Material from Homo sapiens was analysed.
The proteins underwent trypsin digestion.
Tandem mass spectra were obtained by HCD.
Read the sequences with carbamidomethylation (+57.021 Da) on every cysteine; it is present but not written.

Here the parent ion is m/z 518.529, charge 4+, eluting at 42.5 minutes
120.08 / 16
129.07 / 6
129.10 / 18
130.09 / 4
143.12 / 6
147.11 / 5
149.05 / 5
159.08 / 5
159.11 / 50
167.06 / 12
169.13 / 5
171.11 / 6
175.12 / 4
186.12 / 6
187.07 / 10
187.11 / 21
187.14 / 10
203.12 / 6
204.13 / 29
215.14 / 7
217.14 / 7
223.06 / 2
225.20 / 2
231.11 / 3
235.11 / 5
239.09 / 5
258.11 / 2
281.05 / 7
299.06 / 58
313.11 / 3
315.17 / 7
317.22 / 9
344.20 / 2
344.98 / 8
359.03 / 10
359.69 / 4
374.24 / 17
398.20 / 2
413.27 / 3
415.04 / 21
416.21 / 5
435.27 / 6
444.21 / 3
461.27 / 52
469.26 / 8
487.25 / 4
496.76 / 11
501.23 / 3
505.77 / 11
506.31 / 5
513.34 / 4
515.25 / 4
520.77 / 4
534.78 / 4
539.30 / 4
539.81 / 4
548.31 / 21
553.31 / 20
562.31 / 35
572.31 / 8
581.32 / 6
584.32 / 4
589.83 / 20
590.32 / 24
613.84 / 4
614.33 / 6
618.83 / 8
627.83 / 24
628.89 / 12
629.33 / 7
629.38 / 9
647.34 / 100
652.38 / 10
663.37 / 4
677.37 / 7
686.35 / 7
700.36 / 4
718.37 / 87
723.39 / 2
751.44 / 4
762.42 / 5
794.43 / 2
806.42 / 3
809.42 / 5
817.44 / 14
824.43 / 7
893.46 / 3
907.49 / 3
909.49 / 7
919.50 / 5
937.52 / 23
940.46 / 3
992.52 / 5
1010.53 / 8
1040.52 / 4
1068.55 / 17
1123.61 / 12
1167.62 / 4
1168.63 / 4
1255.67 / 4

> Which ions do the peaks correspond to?
647.34,y(7)
718.37,y(8)
461.27,y(5)
159.11,y(3)(2+)
562.31,b(10)(2+)
204.13,y(2)
627.83,b(11)(2+)
187.11,b(2)
553.31,b(10)-H2O(2+)
129.10,y(1)-H2O
374.24,y(4)
120.08,imm F
817.44,y(9)
1123.61,b(10)
496.76,b(9)-H2O(2+)
505.77,b(9)(2+)
187.14,int. TL-CO
187.07,int. GE
317.22,y(3)
629.38,b(6)-H2O
1010.53,b(9)
618.83,b(11)-H2O(2+)
572.31,y(6)-H2O
215.14,int. TL
909.49,b(8)
677.37,b(12)(2+)
315.17,y(7)-H2O(2+)
629.33,y(7)-H2O
186.12,y(2)-H2O
203.12,int. MV-CO
143.12,int. VA-CO
129.07,int. AG
171.11,int. VA
147.11,y(1)
762.42,b(7)
159.08,int. GE-CO
700.36,y(8)-H2O
359.69,y(8)(2+)
130.09,y(1)-NH3
231.11,int. MV
258.11,int. AGE
344.20,int. LMV

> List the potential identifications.
SVKKGFDFTLMVAGESGLGK
Conf.: 99%

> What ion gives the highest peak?
The ion observed at m/z 647.34 is y(7). It represents the last 7 residues (GESGLGK), charge 1+.

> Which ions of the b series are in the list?
b2, b7, b8, b9, b10, b11 and b12.